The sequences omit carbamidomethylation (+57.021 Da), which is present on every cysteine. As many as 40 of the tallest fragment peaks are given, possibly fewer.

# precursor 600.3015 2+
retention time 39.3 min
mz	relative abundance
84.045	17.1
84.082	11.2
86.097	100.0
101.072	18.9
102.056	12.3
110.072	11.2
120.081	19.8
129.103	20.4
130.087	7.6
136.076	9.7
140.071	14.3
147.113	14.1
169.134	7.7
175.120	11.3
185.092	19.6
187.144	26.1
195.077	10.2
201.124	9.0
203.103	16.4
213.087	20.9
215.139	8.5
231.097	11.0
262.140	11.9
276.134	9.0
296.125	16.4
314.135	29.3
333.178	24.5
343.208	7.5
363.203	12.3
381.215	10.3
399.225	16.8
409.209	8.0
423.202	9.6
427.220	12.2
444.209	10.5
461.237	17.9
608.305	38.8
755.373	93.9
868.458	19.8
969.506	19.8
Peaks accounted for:
147.113: y1 +K
262.140: y2 +D
333.178: y3 +A
461.237: y4 +Q
608.305: y5 +F
755.373: y6 +F
868.458: y7 +I
969.506: y8 +T
231.097: b2 +ET
129.103: y1-H2O
130.087: y1-NH3
444.209: y4-NH3
213.087: b2-H2O
314.135: b3-H2O
427.220: b4-H2O
102.056: a1
203.103: a2
187.144: TI-CO internal
215.139: TI internal
276.134: FQ internal
423.202: FFQ internal
84.045: E-H2O immonium
84.082: K-NH3 immonium
86.097: L/I immonium
101.072: Q immonium
120.081: F immonium
Match: ETTIFFQADK
ID confidence: high, 99%
Formula: C55H82N12O18; Theoretical neutral mass: 1198.5870 Da; Intensity explained: 79%; Precursor neutral mass: 1198.588 Da

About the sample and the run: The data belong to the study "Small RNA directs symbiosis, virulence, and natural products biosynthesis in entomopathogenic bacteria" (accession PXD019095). The origin of the sample is Photorhabdus laumondii. Cell pellets lysed in deoxycholate buffer, reduced with TCEP, alkylated with chloroacetamide, trypsin digested, desalted on C18 spin columns; nanoLC C18 30 min gradient on Q Exactive Plus, label-free quantification. Digestion of the proteins employed trypsin.